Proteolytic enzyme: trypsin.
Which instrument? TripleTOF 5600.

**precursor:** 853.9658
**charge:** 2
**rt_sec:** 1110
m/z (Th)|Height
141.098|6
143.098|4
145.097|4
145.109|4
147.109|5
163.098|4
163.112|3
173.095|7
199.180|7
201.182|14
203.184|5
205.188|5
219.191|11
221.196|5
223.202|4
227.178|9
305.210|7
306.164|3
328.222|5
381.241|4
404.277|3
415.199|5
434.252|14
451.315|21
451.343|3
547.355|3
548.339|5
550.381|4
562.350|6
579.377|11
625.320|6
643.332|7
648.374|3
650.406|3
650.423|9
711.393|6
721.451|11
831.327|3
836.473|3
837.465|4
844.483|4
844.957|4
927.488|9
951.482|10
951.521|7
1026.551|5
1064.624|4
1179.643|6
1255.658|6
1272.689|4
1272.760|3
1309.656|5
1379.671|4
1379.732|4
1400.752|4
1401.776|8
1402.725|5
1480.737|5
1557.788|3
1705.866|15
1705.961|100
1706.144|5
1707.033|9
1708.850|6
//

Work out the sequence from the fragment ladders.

Neutral precursor mass: 1705.917 Da, from m/z 853.9658 at charge 2+.

Starting from water plus a proton (19.018), the y series reads from the C-terminus:
y1 451.315: +432.297 = K(+304.21)
y2 579.377: +128.062 = Q
y3 650.406: +71.029 = A
y4 721.451: +71.045 = A
y5 836.473: +115.022 = D
y? 1480.737: +644.264 = an unread stretch
Step from the last y ion to MH+: 226.19 = a gap consistent with L/I + L/I

b ions: N-terminus first, starting mass one proton (1.007):
b2 227.178: +226.171 = a gap consistent with L/I + L/I
b3 328.222: +101.044 = T
b? 643.332: +315.110 = a gap (could be E + W, in either order)

Joining the ladders at b 643.332 and y 836.473: 228.13 = a gap (could be D + L/I, or E + V, in either order)

What the steps support is <gap 226.171>T<gap 315.110><gap 228.13>DAAQK[iTRAQ8plex]; they leave the rest open.

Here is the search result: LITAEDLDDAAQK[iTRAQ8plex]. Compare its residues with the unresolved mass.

226.171 Da is LI, whose residues add up to 226.168.
315.110 Da is AED, whose residues add up to 315.107.
228.13 Da is LD, whose residues add up to 228.111.
Whole peptide: calculated 1705.904 Da, measured 1705.917.

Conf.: high, 99%
Annotation:
199.180	a2
227.178	b2
305.210	intact tag
328.222	b3
451.315	y1
562.350	y2-NH3
579.377	y2
625.320	b6-H2O
643.332	b6
650.406	y3
721.451	y4
836.473	y5
844.957	precursor-H2O(2+)
951.521	y6
1379.671	y10
1480.737	y11